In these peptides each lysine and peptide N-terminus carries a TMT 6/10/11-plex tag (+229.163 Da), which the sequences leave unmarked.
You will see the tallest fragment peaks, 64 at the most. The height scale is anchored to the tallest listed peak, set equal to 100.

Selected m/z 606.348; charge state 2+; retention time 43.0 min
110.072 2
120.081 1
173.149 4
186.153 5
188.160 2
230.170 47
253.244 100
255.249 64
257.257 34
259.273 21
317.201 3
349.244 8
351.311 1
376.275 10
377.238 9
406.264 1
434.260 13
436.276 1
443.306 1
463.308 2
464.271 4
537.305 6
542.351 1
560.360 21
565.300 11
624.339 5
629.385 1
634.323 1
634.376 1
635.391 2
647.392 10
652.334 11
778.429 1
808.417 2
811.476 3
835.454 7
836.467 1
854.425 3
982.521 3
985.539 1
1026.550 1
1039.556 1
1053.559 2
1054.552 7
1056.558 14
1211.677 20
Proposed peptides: {"FGMSPSK": "99%"}
Elemental formula: C49[13C]8H92N10[15N]2O14S
Matched intensity: 40%
Cleavages seen: 6 of 6
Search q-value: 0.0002
Measured neutral mass: 1210.681 Da
Residues the ladder does not order: none
Peak identities:
110.072 2 n/a
120.081 1 imm F
173.149 4 n/a
186.153 5 n/a
188.160 2 n/a
230.170 47 intact tag
253.244 100 n/a
255.249 64 n/a
257.257 34 n/a
259.273 21 n/a
317.201 3 n/a
349.244 8 a1
351.311 1 n/a
376.275 10 y1
377.238 9 b1
406.264 1 a2
434.260 13 b2
436.276 1 n/a
443.306 1 n/a
463.308 2 y2
464.271 4 n/a
537.305 6 a3
542.351 1 y3-H2O
560.360 21 y3
565.300 11 b3
624.339 5 a4
629.385 1 y4-H2O
634.323 1 b4-H2O
634.376 1 n/a
635.391 2 n/a
647.392 10 y4
652.334 11 b4
778.429 1 y5
808.417 2 n/a
811.476 3 n/a
835.454 7 y6
836.467 1 n/a
854.425 3 n/a
982.521 3 n/a
985.539 1 n/a
1026.550 1 n/a
1039.556 1 n/a
1053.559 2 n/a
1054.552 7 n/a
1056.558 14 n/a
1211.677 20 prec

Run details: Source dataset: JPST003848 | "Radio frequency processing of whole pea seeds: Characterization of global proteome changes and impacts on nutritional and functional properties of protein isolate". The biological material was derived from Lathyrus oleraceus subsp. oleraceus. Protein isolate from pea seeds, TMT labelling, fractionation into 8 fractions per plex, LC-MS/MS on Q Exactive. Experimental condition: material: seed protein isolate. Digestion was done with trypsin. What were the spectra measured on? Q Exactive.